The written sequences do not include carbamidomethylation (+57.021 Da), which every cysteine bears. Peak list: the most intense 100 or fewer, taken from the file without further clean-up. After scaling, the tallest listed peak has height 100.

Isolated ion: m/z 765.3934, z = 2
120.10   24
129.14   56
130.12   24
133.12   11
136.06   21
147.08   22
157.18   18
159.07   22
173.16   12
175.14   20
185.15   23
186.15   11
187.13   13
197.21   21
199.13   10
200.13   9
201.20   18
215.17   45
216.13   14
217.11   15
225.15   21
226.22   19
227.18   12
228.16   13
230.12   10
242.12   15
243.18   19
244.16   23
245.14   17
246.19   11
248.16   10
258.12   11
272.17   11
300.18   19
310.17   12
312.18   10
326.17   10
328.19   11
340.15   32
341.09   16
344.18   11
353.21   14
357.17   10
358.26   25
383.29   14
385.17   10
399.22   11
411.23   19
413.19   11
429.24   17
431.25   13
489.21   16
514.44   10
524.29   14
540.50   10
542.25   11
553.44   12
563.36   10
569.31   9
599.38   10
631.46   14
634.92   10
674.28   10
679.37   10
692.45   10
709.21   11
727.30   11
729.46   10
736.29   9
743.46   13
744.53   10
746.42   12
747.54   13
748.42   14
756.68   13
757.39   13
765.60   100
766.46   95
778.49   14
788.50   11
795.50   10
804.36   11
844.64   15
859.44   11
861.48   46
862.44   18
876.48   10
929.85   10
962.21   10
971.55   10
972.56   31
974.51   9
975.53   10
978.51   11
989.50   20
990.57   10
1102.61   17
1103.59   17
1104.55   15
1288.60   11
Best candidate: QLDALQGSLDNEVK
Assignment confidence: very high
Modifications: none
Chemical formula: C64H108N18O25
Measured neutral mass: 1528.772 Da
Order not shown by the fragments: Q1-L2, S8-D10, N11-V13
Peak assignments: y1 at 147.08 | y4 at 489.21 | y7 at 804.36 | y8 at 861.48 | y8(2+) at 431.25 | y9 at 989.50 | y10 at 1102.61 | y12 at 1288.60 | b2 at 242.12 | b3 at 357.17 | y1-18 at 129.14 | y2-18 at 228.16 | b2-17 at 225.15 | b3-17 at 340.15 | b4-17 at 411.23 | b5-17 at 524.29 | b8-18 at 795.50 | parent-18(2+) at 756.68 | y8 iso1 at 862.44 | y9 iso1 at 990.57

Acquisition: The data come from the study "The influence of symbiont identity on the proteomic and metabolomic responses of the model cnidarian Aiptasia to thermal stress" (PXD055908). Derived from Exaiptasia diaphana. Sample conditions: material: host tissue fraction (symbionts removed). Digestion enzyme: trypsin. Fragmentation by HCD; spectra measured on Orbitrap Fusion Lumos. Fragments were measured at unit resolution, so match them within 0.5 m/z.